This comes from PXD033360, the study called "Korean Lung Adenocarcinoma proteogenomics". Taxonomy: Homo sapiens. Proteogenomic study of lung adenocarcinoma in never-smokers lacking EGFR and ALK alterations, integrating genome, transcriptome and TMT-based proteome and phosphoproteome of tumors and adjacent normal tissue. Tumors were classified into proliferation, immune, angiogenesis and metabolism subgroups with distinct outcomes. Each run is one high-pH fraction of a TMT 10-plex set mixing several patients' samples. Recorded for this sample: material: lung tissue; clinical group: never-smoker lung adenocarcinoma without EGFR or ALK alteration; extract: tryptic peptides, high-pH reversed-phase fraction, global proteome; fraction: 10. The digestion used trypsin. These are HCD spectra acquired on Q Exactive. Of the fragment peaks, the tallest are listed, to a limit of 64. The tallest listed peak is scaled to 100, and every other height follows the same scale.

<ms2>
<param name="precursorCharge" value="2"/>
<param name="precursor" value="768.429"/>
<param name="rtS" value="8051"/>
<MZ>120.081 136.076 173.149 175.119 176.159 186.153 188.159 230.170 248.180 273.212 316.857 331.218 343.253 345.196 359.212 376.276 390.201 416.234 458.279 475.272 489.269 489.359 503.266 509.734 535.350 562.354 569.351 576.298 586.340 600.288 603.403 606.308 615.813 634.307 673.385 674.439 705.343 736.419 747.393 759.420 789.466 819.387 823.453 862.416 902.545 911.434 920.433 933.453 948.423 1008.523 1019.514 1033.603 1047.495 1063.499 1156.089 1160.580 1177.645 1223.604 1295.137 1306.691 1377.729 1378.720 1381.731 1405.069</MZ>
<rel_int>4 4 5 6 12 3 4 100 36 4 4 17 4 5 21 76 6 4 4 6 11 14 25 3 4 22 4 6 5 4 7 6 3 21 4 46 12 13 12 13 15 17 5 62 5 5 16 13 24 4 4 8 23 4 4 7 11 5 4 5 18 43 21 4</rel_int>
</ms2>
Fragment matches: 230.170 [whole tag]; 376.276 [y1]; 862.416 [b6]; 674.439 [y4]; 503.266 [b3]; 1047.495 [b8]; 634.307 [b4]; 359.212 [b1]; 331.218 [a1]; 789.466 [y5]; 489.359 [y2]; 759.420 [parent-H2O 2+]; 933.453 [b7]; 747.393 [b5]; 1177.645 [y9]; 1160.580 [b9]; 603.403 [y3]; 606.308 [a4]; 475.272 [a3]; 902.545 [y6]; 416.234 [b2]
Putative peptide: [+229.1629]-EGSMIDANLK[+229.1629]
P(correct): 99%
Modified residues: a TMT 6/10/11-plex tag on the N-terminus and a TMT 6/10/11-plex tag on K10
Cleavages seen: 9 of 9
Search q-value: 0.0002
Source protein: Conserved oligomeric Golgi complex subunit 4 (COG4, Q9H9E3)
Precursor neutral mass: 1534.843 Da
Residues the ladder does not order: none